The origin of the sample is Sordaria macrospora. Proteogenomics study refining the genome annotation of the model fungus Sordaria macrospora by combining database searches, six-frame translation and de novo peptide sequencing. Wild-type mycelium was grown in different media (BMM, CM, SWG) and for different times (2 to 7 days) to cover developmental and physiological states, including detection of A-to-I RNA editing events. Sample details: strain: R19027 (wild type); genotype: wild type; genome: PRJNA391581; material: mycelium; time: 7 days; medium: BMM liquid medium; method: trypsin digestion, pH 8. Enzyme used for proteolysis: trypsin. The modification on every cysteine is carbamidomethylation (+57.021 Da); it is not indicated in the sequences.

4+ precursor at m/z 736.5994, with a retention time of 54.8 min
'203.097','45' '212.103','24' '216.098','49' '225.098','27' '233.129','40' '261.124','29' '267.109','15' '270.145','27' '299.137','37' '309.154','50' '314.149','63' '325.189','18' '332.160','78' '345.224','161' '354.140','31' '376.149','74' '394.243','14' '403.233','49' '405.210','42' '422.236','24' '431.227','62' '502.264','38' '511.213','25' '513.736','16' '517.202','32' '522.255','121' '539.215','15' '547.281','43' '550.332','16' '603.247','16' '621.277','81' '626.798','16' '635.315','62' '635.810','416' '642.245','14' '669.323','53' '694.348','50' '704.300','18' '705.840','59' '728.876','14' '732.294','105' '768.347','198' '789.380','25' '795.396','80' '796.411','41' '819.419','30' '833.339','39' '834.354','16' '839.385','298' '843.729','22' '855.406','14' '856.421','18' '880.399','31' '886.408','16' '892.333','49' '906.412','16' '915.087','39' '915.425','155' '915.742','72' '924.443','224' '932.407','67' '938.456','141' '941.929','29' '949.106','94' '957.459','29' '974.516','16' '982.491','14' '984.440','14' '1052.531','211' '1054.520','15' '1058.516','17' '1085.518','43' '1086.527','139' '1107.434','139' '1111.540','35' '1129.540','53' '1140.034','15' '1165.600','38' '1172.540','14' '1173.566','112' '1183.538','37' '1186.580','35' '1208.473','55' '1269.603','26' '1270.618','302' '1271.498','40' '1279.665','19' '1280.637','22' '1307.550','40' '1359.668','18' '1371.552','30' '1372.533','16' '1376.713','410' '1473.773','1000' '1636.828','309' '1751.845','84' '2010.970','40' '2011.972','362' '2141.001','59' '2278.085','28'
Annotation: 345.224: y(3) +LGR; 547.281: y(5) +SD; 694.348: y(6) +F; 795.396: y(7) +T; 924.443: y(8) +E; 1052.531: y(9) +K; 1165.600: y(10) +I; 1279.665: y(11) +N; 1376.713: y(12) +P; 1473.773: y(13) +P; 1636.828: y(14) +Y; 1751.845: y(15) +D; 2011.972: y(17) +PY; 2141.001: y(18) +E; 2278.085: y(19) +H; 915.087: y(23)+++; 932.407: b(8); 1307.550: b(11) +PYD; 1359.668: y(12)-NH3; 728.876: y(13)-NH3++; 270.145: b(3)-H2O; 212.103: PN internal; 216.098: SQ internal; 225.098: SH internal; 233.129: PY-CO internal; 261.124: PY internal; 267.109: HE internal; 309.154: PPN internal; 354.140: SHE internal; 376.149: PYD internal; 422.236: PPNI internal; 517.202: YSHE internal; 539.215: PYDY internal; 550.332: PPNIK internal
What it could be:
- VTSQYSHEPYDYPPNIKETFSDLGR, probability 99%
PTMs: none | Monoisotopic mass: 2942.3723 Da | Error: -1.3 ppm | Intensity explained: 48% | Organism: Sordaria macrospora | Termini: one end was not made by the enzyme | Residues the ladder does not order: V1-T2, S3-S6, P9-Y10, S21-D22, L23-R25